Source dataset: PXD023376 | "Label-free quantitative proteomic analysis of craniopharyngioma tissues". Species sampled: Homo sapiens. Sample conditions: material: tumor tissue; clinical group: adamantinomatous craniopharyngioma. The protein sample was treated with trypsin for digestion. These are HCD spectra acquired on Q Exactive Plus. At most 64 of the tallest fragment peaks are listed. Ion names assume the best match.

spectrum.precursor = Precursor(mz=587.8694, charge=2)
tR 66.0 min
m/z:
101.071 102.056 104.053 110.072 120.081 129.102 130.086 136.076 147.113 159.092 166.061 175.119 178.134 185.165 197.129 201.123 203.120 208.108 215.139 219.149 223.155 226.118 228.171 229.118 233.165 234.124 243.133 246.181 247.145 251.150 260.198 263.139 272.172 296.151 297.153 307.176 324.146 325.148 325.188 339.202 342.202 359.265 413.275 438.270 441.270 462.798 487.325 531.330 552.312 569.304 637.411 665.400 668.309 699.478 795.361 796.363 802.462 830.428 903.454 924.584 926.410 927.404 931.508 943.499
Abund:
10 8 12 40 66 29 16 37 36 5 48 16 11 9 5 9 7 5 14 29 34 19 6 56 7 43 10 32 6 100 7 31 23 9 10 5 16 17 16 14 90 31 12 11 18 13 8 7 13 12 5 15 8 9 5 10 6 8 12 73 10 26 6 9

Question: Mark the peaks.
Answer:
* 147.11 = y1 +K
* 260.20 = y2 +L
* 487.33 = y4 +NL
* 699.48 = y6 +IV
* 924.58 = y8 +PQ
* 462.80 = y8^2
* 531.33 = y9^2 +H
* 251.15 = b2 +LH
* 802.46 = b7
* 129.10 = y1-18
* 130.09 = y1-17
* 223.16 = a2
* 339.20 = internal PQI
* 438.27 = internal PQIV
* 552.31 = internal PQIVN
* 665.40 = internal PQIVNL
* 101.07 = imm(Q)
* 110.07 = imm(H)

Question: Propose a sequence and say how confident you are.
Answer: LHPQIVNLLK, 0.99

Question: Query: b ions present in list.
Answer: b2 and b7.